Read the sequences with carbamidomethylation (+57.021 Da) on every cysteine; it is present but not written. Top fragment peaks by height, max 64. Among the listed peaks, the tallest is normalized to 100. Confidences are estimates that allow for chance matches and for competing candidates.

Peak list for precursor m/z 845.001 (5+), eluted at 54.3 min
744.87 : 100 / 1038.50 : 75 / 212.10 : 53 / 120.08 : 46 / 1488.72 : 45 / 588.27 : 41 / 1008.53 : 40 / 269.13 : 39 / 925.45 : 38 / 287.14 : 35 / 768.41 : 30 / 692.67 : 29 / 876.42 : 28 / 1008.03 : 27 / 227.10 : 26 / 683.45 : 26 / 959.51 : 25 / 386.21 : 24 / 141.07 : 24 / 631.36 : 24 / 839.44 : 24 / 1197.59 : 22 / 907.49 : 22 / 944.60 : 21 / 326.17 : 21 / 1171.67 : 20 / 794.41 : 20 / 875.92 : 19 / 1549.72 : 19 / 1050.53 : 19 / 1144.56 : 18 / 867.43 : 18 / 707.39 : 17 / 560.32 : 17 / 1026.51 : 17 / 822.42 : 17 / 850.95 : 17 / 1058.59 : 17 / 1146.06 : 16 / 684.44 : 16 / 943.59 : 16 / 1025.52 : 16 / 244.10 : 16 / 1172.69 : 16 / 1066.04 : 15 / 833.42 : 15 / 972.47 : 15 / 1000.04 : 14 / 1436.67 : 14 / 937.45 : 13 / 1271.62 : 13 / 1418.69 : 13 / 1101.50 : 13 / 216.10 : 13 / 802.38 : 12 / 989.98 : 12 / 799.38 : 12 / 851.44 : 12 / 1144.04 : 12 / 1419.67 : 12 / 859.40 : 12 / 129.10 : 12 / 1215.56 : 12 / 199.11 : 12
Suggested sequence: GTQVMTSLTSVLHDSTEFPNPEVFDPGHFLDDNGNFKK (prob. 90%)
Modified residues: none | Calculated mass: 4219.9797 Da | Bond coverage: 14 of 37 | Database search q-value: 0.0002 | Measured neutral mass: 4219.969 Da | Stretches of unproven order: G1-Q3, M5-F18, P19-N20, P26-H28, N33-K38
Peak annotations:
- y6, 707.39
- y7, 822.42
- y8, 937.45
- y9, 1050.53
- y10, 1197.59
- y13, 1488.72
- y13^2, 744.87
- y14^2, 802.38
- y15^2, 875.92
- y16^2, 925.45
- y17^2, 989.98
- y18^2, 1038.50
- y18^3, 692.67
- y20^2, 1144.04
- b3, 287.14
- b4, 386.21
- y1-18, 129.10
- y27-18^2, 1549.72
- b2-18, 141.07
- b3-18, 269.13
- internal PE-28, 199.11
- internal PN, 212.10
- internal PE, 227.10
- internal PEV, 326.17
- internal PEVFD, 588.27
- immonium F, 120.08
- y15^2 iso1, 876.42

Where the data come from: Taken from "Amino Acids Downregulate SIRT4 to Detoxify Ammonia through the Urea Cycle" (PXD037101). The sample under study is from Mus musculus. Recorded for this sample: material: liver; extract: carbamyl-lysine peptide immunoenrichment. Proteins were digested with trypsin. Recorded with HCD fragmentation (instrument: Orbitrap Fusion Lumos).